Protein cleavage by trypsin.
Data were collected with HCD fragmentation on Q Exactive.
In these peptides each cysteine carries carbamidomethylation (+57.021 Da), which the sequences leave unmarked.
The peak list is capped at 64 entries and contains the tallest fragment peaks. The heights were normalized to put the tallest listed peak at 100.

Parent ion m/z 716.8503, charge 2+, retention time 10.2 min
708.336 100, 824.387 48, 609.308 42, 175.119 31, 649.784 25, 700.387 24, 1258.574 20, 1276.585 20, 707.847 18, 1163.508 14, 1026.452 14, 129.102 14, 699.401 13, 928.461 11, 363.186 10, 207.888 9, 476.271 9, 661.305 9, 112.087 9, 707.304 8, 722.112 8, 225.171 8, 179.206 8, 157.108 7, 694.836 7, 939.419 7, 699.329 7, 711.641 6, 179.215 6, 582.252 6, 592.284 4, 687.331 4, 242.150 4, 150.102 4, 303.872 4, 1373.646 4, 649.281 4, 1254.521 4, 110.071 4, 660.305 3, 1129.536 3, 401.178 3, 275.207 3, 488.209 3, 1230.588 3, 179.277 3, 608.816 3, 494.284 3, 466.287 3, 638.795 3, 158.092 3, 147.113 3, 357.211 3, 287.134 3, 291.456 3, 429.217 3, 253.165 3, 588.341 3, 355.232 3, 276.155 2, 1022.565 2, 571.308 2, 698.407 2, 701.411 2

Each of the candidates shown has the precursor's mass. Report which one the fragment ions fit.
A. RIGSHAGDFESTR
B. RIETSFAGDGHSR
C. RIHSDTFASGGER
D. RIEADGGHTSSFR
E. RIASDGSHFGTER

Option: C; peptide: RIHSDTFASGGER.

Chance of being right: 99%
Labelled peaks: immonium H at 110.071, immonium R-NH3 at 112.087, y1-H2O at 157.108, y1-NH3 at 158.092, y1 at 175.119, b2-NH3 at 253.165, y2-NH3 at 287.134, y4-NH3 at 401.178, b7^2+ at 429.217, a4 at 466.287, b4-H2O at 476.271, y5-NH3 at 488.209, b4 at 494.284, y11^2+ at 582.252, b5-NH3 at 592.284, b5 at 609.308, y12^2+ at 638.795, prec-H2O^2+ at 707.847, prec-NH3^2+ at 708.336, y8 at 824.387, b8 at 928.461, y9 at 939.419, y10 at 1026.452, b11 at 1129.536, y11 at 1163.508, a12 at 1230.588, b12 at 1258.574, y12 at 1276.585